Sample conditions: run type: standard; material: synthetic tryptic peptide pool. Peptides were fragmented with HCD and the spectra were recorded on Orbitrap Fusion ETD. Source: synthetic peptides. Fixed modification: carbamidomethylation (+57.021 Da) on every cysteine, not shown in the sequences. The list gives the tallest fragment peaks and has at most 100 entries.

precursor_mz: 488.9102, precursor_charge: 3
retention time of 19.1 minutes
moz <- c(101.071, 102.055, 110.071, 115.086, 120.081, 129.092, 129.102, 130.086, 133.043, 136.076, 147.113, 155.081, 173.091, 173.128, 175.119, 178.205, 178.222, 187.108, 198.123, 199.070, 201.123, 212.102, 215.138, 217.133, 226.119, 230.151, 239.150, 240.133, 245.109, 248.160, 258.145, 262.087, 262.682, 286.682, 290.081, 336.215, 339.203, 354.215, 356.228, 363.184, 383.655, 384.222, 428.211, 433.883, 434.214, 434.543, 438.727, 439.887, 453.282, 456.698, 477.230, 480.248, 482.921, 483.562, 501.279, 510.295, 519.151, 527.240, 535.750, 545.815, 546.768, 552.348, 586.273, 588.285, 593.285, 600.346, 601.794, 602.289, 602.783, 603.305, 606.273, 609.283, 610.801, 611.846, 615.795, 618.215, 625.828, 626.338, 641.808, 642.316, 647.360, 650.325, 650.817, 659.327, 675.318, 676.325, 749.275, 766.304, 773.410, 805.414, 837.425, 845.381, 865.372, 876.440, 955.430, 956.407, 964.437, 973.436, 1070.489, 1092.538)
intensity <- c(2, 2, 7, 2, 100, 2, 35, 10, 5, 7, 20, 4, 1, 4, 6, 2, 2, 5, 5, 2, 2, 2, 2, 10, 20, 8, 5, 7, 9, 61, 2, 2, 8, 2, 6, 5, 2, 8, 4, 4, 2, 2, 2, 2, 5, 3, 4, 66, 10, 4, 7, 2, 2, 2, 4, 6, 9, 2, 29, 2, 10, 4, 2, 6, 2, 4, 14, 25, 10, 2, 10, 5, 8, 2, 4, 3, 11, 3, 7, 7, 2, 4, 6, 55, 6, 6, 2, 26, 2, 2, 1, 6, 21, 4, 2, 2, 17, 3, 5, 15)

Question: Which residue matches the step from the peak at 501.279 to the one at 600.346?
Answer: The gap is 99.067, which matches valine (V), residue mass 99.068.

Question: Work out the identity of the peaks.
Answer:
147.113,y1
248.160,y2
363.184,y3
477.230,y4
606.273,y5
766.304,y6
383.655,y6²⁺
865.372,y7
964.437,y8
1092.538,y9
546.768,y9²⁺
610.801,y10²⁺
659.327,y11²⁺
439.887,y11³⁺
501.279,b4
600.346,b5
609.283,b10²⁺
129.102,y1-H2O
130.086,y1-NH3
230.151,y2-H2O
173.091,y3-H2O²⁺
749.275,y6-NH3
601.794,y10-H2O²⁺
602.289,y10-NH3²⁺
650.325,y11-H2O²⁺
217.133,a2
198.123,internal-PQ-CO
226.119,internal-PQ
262.087,internal-CE-CO
290.081,internal-CE
354.215,internal-PQK
356.228,internal-QKV
453.282,internal-PQKV
519.151,internal-CEND
552.348,internal-PQKVV
101.071,imm(Q)
102.055,imm(E)
120.081,imm(F)
133.043,imm(C(cam))
602.783,y10-NH3²⁺ 13C
650.817,y11-H2O²⁺ 13C

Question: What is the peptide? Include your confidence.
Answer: FPQKVVCENDTK
Conf.: secure
Also possible: n/a